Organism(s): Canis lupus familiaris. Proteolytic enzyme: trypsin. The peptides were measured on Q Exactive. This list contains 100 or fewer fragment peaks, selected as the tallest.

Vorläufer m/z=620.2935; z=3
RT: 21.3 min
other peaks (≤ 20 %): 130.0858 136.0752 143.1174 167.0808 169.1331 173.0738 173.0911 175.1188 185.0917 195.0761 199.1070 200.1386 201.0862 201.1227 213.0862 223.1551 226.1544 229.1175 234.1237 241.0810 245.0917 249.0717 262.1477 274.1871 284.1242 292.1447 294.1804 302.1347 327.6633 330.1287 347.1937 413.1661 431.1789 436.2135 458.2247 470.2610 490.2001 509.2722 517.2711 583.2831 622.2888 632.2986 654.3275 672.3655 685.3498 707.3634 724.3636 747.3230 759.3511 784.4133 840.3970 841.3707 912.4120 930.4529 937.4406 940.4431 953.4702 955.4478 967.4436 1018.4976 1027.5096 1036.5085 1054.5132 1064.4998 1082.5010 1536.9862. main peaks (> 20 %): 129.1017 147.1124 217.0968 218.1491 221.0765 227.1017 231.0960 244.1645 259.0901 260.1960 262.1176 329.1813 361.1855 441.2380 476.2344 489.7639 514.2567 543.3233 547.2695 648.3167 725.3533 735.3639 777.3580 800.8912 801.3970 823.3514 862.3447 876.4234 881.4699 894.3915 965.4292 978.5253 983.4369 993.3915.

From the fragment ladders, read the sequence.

Precursor (3+) at m/z 620.2935: neutral mass 1857.859 Da.

y series, C-terminal residue first, counted from water plus a proton (19.018):
y1 147.1124: +128.0946 = K
y2 218.1491: +71.0367 = A
y3 347.1937: +129.0446 = E
y4 476.2344: +129.0407 = E
y5 547.2695: +71.0351 = A
y6 648.3167: +101.0472 = T
y7 777.3580: +129.0413 = E
y8 876.4234: +99.0654 = V
y10 1018.4976: +142.0742 = maybe A + A
What remains between the final y ion and the whole peptide (MH+)? 840.37 = a stretch of undetermined residues

b series | from N-terminus | start H+ (1.007):
b2 259.0901: +258.0828 = maybe E + E
b 841.3707: +582.2806 = a stretch of undetermined residues
b 912.4120: +71.0413 = A
b 983.4369: +71.0249 = A
b 1082.5010: +99.0641 = V

What the steps support is <258.0828><582.2806>AAVETAEEAK; they leave the rest open.

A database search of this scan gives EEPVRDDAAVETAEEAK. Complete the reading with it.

EE weighs 258.085, for the gap of 258.0828.
PVRDD weighs 582.276, for the gap of 582.2806.
Peptide mass: 1857.859 Da (calculated).

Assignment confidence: 99%
Peak labels:
  129.1017 y1-H2O
  130.0858 y1-NH3
  147.1124 y1
  200.1386 y2-H2O
  201.1227 y2-NH3
  218.1491 y2
  231.0960 a2
  241.0810 b2-H2O
  259.0901 b2
  284.1242 internal ETA-H2O
  302.1347 internal ETA
  329.1813 y3-H2O
  330.1287 internal AEE
  347.1937 y3
  458.2247 y4-H2O
  476.2344 y4
  547.2695 y5
  583.2831 internal PVRDD
  648.3167 y6
  759.3511 y7-H2O
  777.3580 y7
  800.8912 y15^2
  801.3970 y15^2 isotope
  823.3514 b7-H2O
  841.3707 b7
  876.4234 y8
  894.3915 b8-H2O
  912.4120 b8
  955.4478 a9
  965.4292 b9-H2O
  983.4369 b9
  1018.4976 y10
  1054.5132 a10
  1064.4998 b10-H2O
  1082.5010 b10